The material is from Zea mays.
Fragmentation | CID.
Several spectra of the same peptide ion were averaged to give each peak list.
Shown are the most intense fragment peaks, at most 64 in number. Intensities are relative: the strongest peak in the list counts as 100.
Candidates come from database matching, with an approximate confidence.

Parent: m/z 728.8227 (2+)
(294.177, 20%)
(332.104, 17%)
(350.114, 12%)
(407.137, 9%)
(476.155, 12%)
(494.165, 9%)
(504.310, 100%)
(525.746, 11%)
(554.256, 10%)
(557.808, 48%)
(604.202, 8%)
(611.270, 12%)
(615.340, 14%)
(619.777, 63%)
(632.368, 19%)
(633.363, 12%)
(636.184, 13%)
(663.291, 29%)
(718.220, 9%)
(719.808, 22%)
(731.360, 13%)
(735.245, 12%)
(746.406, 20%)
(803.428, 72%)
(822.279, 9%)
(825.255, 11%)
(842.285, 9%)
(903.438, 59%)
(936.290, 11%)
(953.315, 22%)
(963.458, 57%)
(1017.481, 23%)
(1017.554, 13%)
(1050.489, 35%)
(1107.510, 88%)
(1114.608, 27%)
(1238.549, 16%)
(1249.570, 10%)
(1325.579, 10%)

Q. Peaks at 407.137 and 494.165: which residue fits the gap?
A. The spacing comes out at 87.028. That corresponds to serine (S), residue mass 87.032.

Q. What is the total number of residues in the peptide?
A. Number of residues: 13.

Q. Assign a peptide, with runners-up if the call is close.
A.
1. MSMGSC[Carbamidomethyl]GNQPLFK (0.99)

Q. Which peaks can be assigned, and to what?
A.
ion	m/z
y4+	504.310
y10+	1107.510
y7+	803.428
y11++	619.777
y8+	963.458
y9+	1050.489
y12++	663.291
precursor-H2O++	719.808
b9+	953.315
y2+	294.177
y6+	746.406
y5+	632.368
b3-H2O+	332.104
y11+	1238.549
y5-NH3+	615.340
b6-H2O+	636.184
y11-NH3++	611.270
b5-H2O+	476.155
b3+	350.114
y5+ 13C	633.363
b9-NH3+	936.290
b8+	825.255
y9++	525.746
y12+	1325.579
y10++	554.256
b4+	407.137
b5+	494.165

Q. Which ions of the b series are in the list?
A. b3, b4, b5, b8 and b9.

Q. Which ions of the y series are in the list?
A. y2, y4, y5, y6, y7, y8, y9, y10, y11 and y12.

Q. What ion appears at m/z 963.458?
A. At m/z 963.458 the ion is y8+, which denotes the last 8 residues (CGNQPLFK), charge 1+.

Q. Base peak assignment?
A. m/z 504.310 represents y4+, namely the last 4 residues (PLFK), charge 1+.